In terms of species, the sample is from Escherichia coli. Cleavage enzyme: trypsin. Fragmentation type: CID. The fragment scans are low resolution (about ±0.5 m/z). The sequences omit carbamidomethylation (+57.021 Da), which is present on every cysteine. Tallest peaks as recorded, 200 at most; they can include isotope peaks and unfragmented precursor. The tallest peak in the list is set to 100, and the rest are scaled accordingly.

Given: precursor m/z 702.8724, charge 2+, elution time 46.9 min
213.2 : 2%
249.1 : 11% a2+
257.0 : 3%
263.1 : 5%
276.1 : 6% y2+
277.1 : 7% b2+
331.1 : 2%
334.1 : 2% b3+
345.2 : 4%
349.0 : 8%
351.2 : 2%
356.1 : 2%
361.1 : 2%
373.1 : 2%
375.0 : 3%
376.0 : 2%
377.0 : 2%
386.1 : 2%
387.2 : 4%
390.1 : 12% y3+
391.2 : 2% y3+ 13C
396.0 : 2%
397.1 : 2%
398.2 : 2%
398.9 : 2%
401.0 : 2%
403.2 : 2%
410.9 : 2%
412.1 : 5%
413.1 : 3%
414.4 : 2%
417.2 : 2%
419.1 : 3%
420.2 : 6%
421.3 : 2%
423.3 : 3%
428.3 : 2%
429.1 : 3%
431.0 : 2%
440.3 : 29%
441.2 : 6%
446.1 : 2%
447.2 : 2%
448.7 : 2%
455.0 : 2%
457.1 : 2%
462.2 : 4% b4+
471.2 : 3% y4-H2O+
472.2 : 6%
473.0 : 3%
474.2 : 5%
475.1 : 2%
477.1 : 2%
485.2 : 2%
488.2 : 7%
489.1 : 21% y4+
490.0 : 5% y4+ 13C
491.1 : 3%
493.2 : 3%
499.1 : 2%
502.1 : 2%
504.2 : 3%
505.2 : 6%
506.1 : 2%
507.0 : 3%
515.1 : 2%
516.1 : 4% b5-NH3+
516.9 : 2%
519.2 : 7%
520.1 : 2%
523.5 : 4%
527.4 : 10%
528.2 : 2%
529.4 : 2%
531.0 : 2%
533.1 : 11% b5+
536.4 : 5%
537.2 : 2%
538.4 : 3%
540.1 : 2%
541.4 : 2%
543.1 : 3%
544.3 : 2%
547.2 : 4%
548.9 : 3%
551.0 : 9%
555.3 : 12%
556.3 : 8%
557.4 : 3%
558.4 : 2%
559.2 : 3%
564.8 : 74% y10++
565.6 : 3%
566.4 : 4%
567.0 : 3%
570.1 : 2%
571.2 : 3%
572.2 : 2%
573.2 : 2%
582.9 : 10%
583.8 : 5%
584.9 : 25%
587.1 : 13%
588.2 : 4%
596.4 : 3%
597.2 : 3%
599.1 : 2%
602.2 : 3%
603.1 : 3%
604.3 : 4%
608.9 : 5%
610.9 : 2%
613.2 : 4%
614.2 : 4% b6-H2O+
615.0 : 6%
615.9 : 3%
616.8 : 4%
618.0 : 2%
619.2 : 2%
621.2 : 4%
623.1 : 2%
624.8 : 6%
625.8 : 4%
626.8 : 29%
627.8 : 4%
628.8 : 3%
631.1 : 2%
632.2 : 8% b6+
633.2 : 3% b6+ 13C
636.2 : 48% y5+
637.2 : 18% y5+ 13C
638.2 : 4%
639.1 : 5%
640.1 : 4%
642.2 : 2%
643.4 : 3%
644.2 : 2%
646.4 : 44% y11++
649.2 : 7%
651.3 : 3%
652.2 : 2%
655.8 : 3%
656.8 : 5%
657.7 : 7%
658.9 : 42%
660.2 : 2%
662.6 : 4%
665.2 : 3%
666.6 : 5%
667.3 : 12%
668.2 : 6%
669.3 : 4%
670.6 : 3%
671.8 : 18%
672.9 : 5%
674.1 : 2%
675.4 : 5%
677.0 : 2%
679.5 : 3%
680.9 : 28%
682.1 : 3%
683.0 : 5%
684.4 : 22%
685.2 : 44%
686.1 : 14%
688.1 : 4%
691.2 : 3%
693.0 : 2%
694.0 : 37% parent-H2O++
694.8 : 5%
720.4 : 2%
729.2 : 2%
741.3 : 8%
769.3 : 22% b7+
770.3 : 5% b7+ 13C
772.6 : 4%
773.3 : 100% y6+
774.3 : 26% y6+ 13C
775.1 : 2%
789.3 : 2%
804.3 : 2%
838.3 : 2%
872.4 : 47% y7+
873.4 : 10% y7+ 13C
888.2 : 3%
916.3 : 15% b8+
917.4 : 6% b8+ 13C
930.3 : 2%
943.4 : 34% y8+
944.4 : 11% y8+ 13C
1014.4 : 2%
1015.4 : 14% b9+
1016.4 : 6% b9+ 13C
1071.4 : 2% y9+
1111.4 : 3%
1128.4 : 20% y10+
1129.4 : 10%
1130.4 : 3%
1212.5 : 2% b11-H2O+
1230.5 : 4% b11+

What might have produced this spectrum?
IYGQAVHFVNTR, very high

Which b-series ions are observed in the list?
b2, b3, b4, b5, b6, b7, b8, b9 and b11.